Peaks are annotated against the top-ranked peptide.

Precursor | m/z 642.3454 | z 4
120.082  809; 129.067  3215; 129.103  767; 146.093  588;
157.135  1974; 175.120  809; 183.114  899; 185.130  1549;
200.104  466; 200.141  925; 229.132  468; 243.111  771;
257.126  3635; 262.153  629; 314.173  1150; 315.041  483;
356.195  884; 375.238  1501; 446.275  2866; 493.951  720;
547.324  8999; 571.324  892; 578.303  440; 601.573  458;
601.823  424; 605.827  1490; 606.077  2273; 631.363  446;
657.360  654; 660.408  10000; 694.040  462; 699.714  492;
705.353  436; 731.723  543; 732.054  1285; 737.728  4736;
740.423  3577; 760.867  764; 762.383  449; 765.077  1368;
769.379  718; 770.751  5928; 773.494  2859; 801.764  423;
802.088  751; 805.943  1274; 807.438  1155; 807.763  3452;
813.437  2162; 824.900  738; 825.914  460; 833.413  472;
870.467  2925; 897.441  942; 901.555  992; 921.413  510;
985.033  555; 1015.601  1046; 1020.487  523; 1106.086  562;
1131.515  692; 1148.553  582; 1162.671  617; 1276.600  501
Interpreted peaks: {"Imm-F": 120.082, "b2": 129.067, "int. AL-CO": 157.135, "y1": 175.120, "int. AL": 185.130, "int. AQ": 200.104, "a3": 229.132, "int. NQ": 243.111, "b3": 257.126, "y2": 262.153, "b4": 356.195, "y3": 375.238, "y4": 446.275, "y5": 547.324, "y6": 660.408, "y17 3+": 699.714, "y18 3+": 737.728, "y19 3+": 770.751, "y7": 773.494, "y20 3+": 813.437, "b14-NH3 2+": 824.900, "b14 2+": 833.413, "b15 2+": 897.441, "y8": 901.555, "y16 2+": 985.033, "y9": 1015.601, "y18 2+": 1106.086, "y10": 1162.671, "b11": 1276.600}
Likeliest peptide: GAQVNQTERYEKFNQILTALSR (99%)
Molecular formula: C111H180N34O36
Calculated monoisotopic mass: 2565.3299 Da
Taxon: Homo sapiens
Precursor neutral mass: 2565.352 Da
Stretches of unproven order: G1-A2, T7-E11

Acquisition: Taxonomy: Homo sapiens. For digestion, trypsin was used. Fragmentation | HCD.